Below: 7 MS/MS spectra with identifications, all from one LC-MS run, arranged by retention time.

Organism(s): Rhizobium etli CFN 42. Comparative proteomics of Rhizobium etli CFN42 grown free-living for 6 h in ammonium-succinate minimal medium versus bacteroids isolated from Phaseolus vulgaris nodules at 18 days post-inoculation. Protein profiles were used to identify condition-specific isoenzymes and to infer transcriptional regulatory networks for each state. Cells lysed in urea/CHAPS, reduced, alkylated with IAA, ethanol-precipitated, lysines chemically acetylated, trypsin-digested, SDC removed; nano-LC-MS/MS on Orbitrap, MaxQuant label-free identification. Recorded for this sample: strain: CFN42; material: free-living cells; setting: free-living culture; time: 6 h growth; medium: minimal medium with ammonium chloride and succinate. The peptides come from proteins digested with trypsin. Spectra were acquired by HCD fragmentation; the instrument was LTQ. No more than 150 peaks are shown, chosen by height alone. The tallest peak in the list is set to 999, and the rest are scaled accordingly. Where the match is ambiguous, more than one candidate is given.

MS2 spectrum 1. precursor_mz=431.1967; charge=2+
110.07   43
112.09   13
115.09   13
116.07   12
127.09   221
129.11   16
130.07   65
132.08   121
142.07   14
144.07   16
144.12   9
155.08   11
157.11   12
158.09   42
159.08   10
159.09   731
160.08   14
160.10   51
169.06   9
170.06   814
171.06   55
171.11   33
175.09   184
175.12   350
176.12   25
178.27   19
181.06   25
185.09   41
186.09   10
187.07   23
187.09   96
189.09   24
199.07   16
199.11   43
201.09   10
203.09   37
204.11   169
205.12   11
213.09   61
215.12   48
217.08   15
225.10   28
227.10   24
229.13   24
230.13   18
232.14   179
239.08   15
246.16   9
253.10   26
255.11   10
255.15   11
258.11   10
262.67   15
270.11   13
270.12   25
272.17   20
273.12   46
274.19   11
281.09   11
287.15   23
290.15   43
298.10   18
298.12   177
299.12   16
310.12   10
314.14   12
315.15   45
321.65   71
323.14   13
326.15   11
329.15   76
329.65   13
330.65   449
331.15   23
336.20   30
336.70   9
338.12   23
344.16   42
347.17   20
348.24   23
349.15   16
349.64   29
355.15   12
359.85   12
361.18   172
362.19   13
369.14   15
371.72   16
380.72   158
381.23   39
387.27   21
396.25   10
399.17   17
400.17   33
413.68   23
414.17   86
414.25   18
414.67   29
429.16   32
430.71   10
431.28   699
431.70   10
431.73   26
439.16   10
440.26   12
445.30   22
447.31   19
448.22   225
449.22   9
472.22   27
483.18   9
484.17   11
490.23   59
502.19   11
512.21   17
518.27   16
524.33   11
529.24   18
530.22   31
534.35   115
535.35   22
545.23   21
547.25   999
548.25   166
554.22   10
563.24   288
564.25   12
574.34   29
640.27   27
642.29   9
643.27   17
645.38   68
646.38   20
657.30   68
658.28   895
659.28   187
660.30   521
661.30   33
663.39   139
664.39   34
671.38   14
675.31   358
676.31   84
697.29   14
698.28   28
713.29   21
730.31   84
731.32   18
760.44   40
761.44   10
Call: WQGEADR
Confidence: near certain
Monoisotopic mass: 860.3777 Da | Precursor error: +1.4 ppm | Backbone bonds with an ion: 6 of 6 | Residues whose order the peaks leave open: none
Marked peaks: immonium R-NH3 = 112.09; y1-H2O = 157.11; y1-NH3 = 158.09; internal GE-CO = 159.08; immonium W = 159.09; immonium W M+1 = 160.10; internal GE-H2O = 169.06; y1 = 175.12; y1 M+1 = 176.12; internal QG = 186.09; internal GE = 187.07; internal EA = 201.09; internal GEA = 258.11; y2-NH3 = 273.12; a2 = 287.15; y2 = 290.15; b2-NH3 = 298.12; b2-NH3 M+1 = 299.12; b2 = 315.15; y6-H2O 2+ = 329.15; y6-H2O 2+ M+1 = 329.65; y3-NH3 = 344.16; y3 = 361.18; y3 M+1 = 362.19; y4-H2O = 472.22; y4 = 490.23; y5-H2O = 529.24; y5-NH3 = 530.22; y5 = 547.25; y5 M+1 = 548.25; y6-H2O = 657.30; y6-NH3 = 658.28; y6-NH3 M+1 = 659.28; y6 = 675.31; y6 M+1 = 676.31

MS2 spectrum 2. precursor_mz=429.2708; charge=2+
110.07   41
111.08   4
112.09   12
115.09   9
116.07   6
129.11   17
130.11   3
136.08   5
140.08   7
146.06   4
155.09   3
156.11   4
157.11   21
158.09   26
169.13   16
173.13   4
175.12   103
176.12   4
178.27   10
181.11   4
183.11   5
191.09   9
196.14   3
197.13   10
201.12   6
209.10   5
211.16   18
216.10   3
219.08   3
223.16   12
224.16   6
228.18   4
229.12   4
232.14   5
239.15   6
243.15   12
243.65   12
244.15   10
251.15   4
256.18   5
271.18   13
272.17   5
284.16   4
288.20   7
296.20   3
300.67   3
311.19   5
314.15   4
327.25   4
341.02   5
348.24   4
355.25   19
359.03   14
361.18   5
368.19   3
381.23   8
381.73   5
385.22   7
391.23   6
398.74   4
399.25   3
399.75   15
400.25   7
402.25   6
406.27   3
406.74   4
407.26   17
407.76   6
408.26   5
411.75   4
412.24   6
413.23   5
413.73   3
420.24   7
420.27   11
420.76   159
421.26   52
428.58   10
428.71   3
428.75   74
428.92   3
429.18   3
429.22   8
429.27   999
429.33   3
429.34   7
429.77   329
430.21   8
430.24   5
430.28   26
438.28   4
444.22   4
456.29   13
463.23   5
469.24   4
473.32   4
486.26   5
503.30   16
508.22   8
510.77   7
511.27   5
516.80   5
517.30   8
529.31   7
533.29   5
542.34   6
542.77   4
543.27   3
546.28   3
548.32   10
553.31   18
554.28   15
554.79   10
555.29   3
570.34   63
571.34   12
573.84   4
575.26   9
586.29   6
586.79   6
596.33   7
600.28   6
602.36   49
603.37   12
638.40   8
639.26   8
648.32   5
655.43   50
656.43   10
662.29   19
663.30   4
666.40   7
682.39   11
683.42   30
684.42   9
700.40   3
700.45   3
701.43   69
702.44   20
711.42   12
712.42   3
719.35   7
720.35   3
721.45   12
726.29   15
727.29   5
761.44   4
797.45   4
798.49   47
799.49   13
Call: RVVTNLR
Confidence: near certain
Monoisotopic mass: 856.5243 Da | Precursor error: +3.2 ppm | Backbone bonds with an ion: 6 of 6 | Residues whose order the peaks leave open: none
Marked peaks: immonium R-NH3 = 112.09; y1-H2O = 157.11; y1-NH3 = 158.09; internal VT-CO = 173.13; y1 = 175.12; y1 M+1 = 176.12; internal VT-H2O = 183.11; internal VT = 201.12; internal TN = 216.10; a2 = 228.18; b2-NH3 = 239.15; b2 = 256.18; y2-NH3 = 271.18; y2 = 288.20; a3 = 327.25; b3 = 355.25; y3-NH3 = 385.22; y3 = 402.25; parent-H2O 2+ = 420.27; parent-NH3 2+ = 420.76; parent-NH3 2+ M+1 = 421.26; parent 2+ = 429.27; parent 2+ M+1 = 429.77; parent 2+ M+2 = 430.28; b4-H2O = 438.28; b4 = 456.29; y4-NH3 = 486.26; y4 = 503.30; a5 = 542.34; b5-NH3 = 553.31; b5 = 570.34; b5 M+1 = 571.34; y5 = 602.36; y5 M+1 = 603.37; a6 = 655.43; a6 M+1 = 656.43; b6-NH3 = 666.40; b6 = 683.42; y6 = 701.43; y6 M+1 = 702.44

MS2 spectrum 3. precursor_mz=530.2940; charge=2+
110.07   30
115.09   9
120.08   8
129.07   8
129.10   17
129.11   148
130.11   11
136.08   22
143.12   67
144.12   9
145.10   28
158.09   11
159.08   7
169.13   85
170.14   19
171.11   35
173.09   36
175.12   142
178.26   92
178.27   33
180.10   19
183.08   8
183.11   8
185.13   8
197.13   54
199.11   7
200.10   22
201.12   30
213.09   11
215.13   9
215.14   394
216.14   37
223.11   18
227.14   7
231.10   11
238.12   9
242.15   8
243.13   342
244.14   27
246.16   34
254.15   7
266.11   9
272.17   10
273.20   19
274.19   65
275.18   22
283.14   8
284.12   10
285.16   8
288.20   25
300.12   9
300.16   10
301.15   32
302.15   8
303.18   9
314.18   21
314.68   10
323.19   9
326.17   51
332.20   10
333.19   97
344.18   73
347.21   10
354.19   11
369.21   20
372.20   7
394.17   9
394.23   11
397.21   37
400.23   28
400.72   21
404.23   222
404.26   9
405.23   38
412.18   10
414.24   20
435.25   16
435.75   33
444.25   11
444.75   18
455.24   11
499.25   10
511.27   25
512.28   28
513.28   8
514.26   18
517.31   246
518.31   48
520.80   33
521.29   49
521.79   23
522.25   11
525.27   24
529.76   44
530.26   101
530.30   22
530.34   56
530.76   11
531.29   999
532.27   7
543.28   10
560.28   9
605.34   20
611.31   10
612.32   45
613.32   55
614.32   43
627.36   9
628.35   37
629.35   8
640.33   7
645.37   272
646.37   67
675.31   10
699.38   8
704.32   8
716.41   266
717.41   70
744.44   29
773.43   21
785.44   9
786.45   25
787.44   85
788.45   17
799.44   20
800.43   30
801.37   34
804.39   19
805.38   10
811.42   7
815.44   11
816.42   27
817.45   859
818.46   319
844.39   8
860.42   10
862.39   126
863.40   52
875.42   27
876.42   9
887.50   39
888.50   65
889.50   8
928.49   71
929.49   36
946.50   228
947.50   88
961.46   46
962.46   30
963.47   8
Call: IETAQLASAR
Confidence: near certain
Monoisotopic mass: 1058.5720 Da | Precursor error: +1.3 ppm | Backbone bonds with an ion: 9 of 9 | Residues whose order the peaks leave open: none
Marked peaks: internal TA-CO = 145.10; y1-NH3 = 158.09; internal AS = 159.08; internal TA = 173.09; y1 = 175.12; internal LA = 185.13; internal AQ = 200.10; internal ET-H2O = 213.09; a2 = 215.14; a2 M+1 = 216.14; internal ET = 231.10; internal QL = 242.15; b2 = 243.13; b2 M+1 = 244.14; y2 = 246.16; internal TAQ-H2O = 283.14; internal TAQ = 301.15; internal TAQ M+1 = 302.15; y6-H2O 2+ = 314.18; y6-H2O 2+ M+1 = 314.68; y6 2+ = 323.19; b3-H2O = 326.17; y3 = 333.19; b3 = 344.18; b4-H2O = 397.21; y8-H2O 2+ = 400.23; y8-H2O 2+ M+1 = 400.72; y4 = 404.23; y4 M+1 = 405.23; internal TAQL = 414.24; y5 = 517.31; y5 M+1 = 518.31; parent-H2O 2+ = 521.29; parent-H2O 2+ M+1 = 521.79; b5-H2O = 525.27; parent 2+ = 530.30; b5 = 543.28; y6-H2O = 627.36; y6-NH3 = 628.35; y6-NH3 M+1 = 629.35; y6 = 645.37; y6 M+1 = 646.37; y7-NH3 = 699.38; y7 = 716.41; y7 M+1 = 717.41; y8-H2O = 799.44; y8-NH3 = 800.43; y8 = 817.45; y8 M+1 = 818.46; y9-H2O = 928.49; y9-H2O M+1 = 929.49; y9 = 946.50; y9 M+1 = 947.50

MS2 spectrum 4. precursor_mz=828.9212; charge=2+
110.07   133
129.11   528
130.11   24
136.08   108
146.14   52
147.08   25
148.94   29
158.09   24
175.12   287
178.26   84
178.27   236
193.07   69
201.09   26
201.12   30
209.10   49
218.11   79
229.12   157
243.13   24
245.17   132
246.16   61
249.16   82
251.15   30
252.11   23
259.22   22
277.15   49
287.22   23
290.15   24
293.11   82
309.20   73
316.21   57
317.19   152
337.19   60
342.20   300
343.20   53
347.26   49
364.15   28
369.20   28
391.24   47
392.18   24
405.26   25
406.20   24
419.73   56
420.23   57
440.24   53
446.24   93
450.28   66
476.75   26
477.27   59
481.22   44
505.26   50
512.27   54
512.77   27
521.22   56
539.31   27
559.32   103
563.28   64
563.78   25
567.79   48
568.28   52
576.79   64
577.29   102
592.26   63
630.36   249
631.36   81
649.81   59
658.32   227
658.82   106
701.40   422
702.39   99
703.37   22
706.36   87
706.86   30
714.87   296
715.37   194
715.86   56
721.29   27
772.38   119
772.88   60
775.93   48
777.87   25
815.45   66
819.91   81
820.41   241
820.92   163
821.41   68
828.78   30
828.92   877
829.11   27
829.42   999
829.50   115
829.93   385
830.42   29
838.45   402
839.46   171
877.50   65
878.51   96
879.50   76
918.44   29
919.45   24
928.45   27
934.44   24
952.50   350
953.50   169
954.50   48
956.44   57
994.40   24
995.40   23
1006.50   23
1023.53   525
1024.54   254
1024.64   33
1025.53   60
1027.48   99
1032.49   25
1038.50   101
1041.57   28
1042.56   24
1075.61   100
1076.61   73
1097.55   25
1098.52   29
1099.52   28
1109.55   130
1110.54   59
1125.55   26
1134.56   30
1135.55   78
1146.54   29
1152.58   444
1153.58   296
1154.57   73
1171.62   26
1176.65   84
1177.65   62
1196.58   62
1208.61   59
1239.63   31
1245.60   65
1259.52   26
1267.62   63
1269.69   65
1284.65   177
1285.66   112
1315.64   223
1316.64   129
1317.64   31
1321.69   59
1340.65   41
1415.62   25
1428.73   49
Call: LDLYEANHAALEAAR
Confidence: near certain
Monoisotopic mass: 1655.8267 Da | Precursor error: +0.7 ppm | Backbone bonds with an ion: 14 of 14 | Residues whose order the peaks leave open: none
Marked peaks: immonium H = 110.07; immonium Y = 136.08; y1-NH3 = 158.09; y1 = 175.12; internal EA = 201.09; a2 = 201.12; internal HA = 209.10; b2 = 229.12; internal LE = 243.13; y2 = 246.16; internal LY-CO = 249.16; internal NH = 252.11; internal LY = 277.15; internal YE = 293.11; y3 = 317.19; b3 = 342.20; b3 M+1 = 343.20; internal YEA = 364.15; internal DLY = 392.18; internal LYE = 406.20; y8 2+ = 419.73; y8 2+ M+1 = 420.23; y4 = 446.24; y9 2+ = 476.75; a4 = 477.27; b4 = 505.26; y10 2+ = 512.27; y10 2+ M+1 = 512.77; internal DLYE = 521.22; y5 = 559.32; y11-H2O 2+ = 567.79; y11-NH3 2+ = 568.28; y11 2+ = 576.79; y6 = 630.36; y6 M+1 = 631.36; y12-NH3 2+ = 649.81; y12 2+ = 658.32; y12 2+ M+1 = 658.82; y7 = 701.40; b13 2+ = 706.36; b13 2+ M+1 = 706.86; y13 2+ = 714.87; y13 2+ M+1 = 715.37; y13 2+ M+2 = 715.86; y14 2+ = 772.38; y14 2+ M+1 = 772.88; parent-H2O 2+ = 819.91; parent-NH3 2+ = 820.41; parent-NH3 2+ M+1 = 820.92; parent 2+ = 828.92; parent 2+ M+1 = 829.42; parent 2+ M+2 = 829.93; parent 2+ M+3 = 830.42; y8 = 838.45; y8 M+1 = 839.46; a8 = 928.45; y9 = 952.50; y9 M+1 = 953.50; y9 M+2 = 954.50; b8 = 956.44; y10-NH3 = 1006.50; y10 = 1023.53; y10 M+1 = 1024.54; b9 = 1027.48; b10 = 1098.52; b10 M+1 = 1099.52; y11-H2O = 1134.56; y11-NH3 = 1135.55; y11 = 1152.58; y11 M+1 = 1153.58; y11 M+2 = 1154.57; y12 = 1315.64; y12 M+1 = 1316.64; y12 M+2 = 1317.64; b12 = 1340.65; y13 = 1428.73

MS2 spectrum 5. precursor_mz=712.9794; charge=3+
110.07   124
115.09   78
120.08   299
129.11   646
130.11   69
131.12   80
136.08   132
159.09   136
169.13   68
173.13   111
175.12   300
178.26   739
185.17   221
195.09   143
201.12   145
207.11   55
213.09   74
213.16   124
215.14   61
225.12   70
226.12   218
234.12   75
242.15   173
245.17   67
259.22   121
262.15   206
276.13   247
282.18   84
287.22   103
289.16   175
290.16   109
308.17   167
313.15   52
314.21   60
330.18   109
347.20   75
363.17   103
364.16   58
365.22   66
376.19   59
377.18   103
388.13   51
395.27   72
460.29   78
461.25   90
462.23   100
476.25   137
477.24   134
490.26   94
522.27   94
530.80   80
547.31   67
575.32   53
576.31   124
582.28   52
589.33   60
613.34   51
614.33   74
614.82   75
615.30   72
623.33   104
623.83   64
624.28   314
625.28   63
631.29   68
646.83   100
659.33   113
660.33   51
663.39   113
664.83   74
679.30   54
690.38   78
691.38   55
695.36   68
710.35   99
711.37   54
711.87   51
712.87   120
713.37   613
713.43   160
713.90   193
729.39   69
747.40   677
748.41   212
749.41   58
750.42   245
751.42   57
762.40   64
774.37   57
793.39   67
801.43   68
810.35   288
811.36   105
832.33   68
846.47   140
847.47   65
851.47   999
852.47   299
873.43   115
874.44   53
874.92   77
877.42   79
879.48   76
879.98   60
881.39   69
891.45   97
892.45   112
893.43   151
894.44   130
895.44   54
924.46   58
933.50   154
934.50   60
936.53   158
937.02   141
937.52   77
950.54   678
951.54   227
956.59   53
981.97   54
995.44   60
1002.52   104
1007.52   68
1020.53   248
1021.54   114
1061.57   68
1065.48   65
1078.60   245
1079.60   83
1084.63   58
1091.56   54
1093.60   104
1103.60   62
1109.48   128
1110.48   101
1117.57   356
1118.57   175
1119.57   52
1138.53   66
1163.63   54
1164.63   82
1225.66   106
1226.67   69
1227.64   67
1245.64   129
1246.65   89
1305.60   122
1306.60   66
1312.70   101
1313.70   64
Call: LQPDMSC(+57.02)PVNNAWGYDNR
Confidence: very likely
Monoisotopic mass: 2135.9153 Da | Precursor error: +0.5 ppm | Backbone bonds with an ion: 9 of 17 | Residues whose order the peaks leave open: L1-Q2, P3-C7, P8-V9, G14-D16
Marked peaks: immonium Y = 136.08; immonium W = 159.09; y1 = 175.12; b2-NH3 = 225.12; b2 = 242.15; y2 = 289.16; y5 = 624.28; y5 M+1 = 625.28; y6 = 810.35; y6 M+1 = 811.36; b7 = 832.33; y7 = 881.39; y8 = 995.44; y9 = 1109.48; y9 M+1 = 1110.48; y11 = 1305.60; y11 M+1 = 1306.60

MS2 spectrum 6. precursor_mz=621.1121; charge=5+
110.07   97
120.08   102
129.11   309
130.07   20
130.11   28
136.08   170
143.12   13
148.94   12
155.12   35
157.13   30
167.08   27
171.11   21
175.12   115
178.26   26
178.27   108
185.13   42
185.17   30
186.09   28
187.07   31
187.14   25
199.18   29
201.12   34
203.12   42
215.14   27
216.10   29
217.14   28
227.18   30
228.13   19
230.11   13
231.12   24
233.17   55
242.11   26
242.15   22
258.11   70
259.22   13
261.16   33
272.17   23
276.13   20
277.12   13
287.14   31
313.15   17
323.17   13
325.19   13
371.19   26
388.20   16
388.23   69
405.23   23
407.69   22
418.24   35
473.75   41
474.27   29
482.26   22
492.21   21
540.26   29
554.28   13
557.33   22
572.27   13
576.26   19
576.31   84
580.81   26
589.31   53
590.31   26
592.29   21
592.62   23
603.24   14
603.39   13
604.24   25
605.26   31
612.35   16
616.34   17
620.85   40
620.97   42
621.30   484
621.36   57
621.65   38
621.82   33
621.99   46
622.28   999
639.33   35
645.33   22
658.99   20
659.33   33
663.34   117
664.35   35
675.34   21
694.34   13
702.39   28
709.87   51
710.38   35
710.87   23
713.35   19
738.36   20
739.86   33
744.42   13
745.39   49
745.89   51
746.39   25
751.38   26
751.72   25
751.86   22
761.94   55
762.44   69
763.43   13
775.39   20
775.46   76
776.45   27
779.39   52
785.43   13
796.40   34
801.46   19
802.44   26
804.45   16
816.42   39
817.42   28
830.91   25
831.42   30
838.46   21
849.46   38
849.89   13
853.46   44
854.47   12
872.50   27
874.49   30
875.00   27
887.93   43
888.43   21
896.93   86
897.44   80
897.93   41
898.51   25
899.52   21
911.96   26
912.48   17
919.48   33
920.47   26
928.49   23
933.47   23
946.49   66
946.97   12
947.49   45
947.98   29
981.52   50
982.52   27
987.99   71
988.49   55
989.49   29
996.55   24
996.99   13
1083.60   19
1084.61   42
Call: TLFHEFGHALHGMLSNVTYPSVSGTGVSR
Confidence: very likely
Monoisotopic mass: 3100.5189 Da | Precursor error: +1.7 ppm | Backbone bonds with an ion: 11 of 28 | Residues whose order the peaks leave open: T1-L2, F3-F6, G7-M13, S15-N16, V17-T18, P20-V22, G24-T25, G26-S28
Marked peaks: immonium H = 110.07; immonium F = 120.08; immonium Y = 136.08; y1 = 175.12; a2 = 187.14; b2 = 215.14; internal GTG = 216.10; y7-H2O 2+ = 323.17; internal PSVS = 371.19; y4 = 418.24; y10 2+ = 473.75; y6 = 576.31; y7-H2O = 645.33; y7 = 663.34; y7 M+1 = 664.35; b13 2+ = 739.86; y8-NH3 = 745.39; y8-NH3 M+1 = 746.39; b6 = 775.39; b14 2+ = 796.40; b15-H2O 2+ = 830.91; b16-H2O 2+ = 887.93; b16-H2O 2+ M+1 = 888.43; b16 2+ = 896.93; b16 2+ M+1 = 897.44; b16 2+ M+2 = 897.93; y10-H2O = 928.49; y10 = 946.49; y10 M+1 = 947.49; b18-H2O 2+ = 987.99; b18-H2O 2+ M+1 = 988.49; b18 2+ = 996.99

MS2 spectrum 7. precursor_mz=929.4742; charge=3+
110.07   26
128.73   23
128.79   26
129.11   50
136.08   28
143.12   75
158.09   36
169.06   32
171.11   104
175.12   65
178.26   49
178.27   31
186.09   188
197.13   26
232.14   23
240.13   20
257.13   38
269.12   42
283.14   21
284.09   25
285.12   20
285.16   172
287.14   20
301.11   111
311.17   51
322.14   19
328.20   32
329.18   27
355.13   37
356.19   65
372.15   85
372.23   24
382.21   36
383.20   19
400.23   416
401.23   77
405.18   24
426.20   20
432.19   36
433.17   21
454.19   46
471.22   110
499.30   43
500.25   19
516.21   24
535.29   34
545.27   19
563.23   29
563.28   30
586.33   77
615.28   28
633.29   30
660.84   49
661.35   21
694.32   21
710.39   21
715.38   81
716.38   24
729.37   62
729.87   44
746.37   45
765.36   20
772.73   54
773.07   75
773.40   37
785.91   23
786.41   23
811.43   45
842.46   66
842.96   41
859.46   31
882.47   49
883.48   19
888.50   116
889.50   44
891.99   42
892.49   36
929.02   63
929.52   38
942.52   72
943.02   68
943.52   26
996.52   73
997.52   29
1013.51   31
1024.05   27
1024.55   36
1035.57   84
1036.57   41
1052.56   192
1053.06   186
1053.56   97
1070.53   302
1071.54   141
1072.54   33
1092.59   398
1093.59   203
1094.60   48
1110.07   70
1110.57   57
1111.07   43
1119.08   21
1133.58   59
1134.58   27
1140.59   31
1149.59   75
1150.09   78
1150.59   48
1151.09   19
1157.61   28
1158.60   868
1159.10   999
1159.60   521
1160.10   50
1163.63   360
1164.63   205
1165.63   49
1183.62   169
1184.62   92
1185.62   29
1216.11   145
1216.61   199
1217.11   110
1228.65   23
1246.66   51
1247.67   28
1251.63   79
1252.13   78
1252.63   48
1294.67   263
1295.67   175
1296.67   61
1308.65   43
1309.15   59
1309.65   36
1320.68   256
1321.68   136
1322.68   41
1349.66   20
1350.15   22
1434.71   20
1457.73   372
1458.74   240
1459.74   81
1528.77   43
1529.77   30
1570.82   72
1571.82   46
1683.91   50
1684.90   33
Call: VANADPDGYTVLLHHIGMATSATLYR
Confidence: near certain
Monoisotopic mass: 2785.3857 Da | Precursor error: +5.4 ppm | Backbone bonds with an ion: 20 of 25 | Residues whose order the peaks leave open: V1-A2, S21-Y25
Marked peaks: immonium H = 110.07; immonium Y = 136.08; a2 = 143.12; y1-NH3 = 158.09; b2 = 171.11; y1 = 175.12; internal AN = 186.09; internal ANA = 257.13; b3 = 285.16; internal NAD = 301.11; internal GYT = 322.14; a4 = 328.20; b4 = 356.19; internal ANAD = 372.15; internal PDGY = 433.17; b5-NH3 = 454.19; b5 = 471.22; y4-NH3 = 535.29; internal PDGYTV = 633.29; y12 2+ = 660.84; y12 2+ M+1 = 661.35; y6 = 710.39; y13 2+ = 729.37; y13 2+ M+1 = 729.87; y14 2+ = 785.91; y14 2+ M+1 = 786.41; y7 = 811.43; y15 2+ = 842.46; y15 2+ M+1 = 842.96; y8 = 882.47; y8 M+1 = 883.48; y16 2+ = 891.99; y16 2+ M+1 = 892.49; y17 2+ = 942.52; y17 2+ M+1 = 943.02; y17 2+ M+2 = 943.52; y9 = 1013.51; y18 2+ = 1024.05; y18 2+ M+1 = 1024.55; y19 2+ = 1052.56; y19 2+ M+1 = 1053.06; y19 2+ M+2 = 1053.56; y10 = 1070.53; y10 M+1 = 1071.54; y10 M+2 = 1072.54; y20 2+ = 1110.07; y20 2+ M+1 = 1110.57; y20 2+ M+2 = 1111.07; y21-H2O 2+ = 1149.59; y21-H2O 2+ M+1 = 1150.09; y21-H2O 2+ M+2 = 1150.59; y21-H2O 2+ M+3 = 1151.09; y21 2+ = 1158.60; y21 2+ M+1 = 1159.10; y21 2+ M+2 = 1159.60; y21 2+ M+3 = 1160.10; y11 = 1183.62; y11 M+1 = 1184.62; y11 M+2 = 1185.62; y22 2+ = 1216.11; y22 2+ M+1 = 1216.61; y22 2+ M+2 = 1217.11; y23 2+ = 1251.63; y23 2+ M+1 = 1252.13; y23 2+ M+2 = 1252.63; y24 2+ = 1308.65; y24 2+ M+1 = 1309.15; y24 2+ M+2 = 1309.65; y12 = 1320.68; y12 M+1 = 1321.68; y12 M+2 = 1322.68; y13 = 1457.73; y13 M+1 = 1458.74; y13 M+2 = 1459.74; y14 = 1570.82; y14 M+1 = 1571.82; y15 = 1683.91; y15 M+1 = 1684.90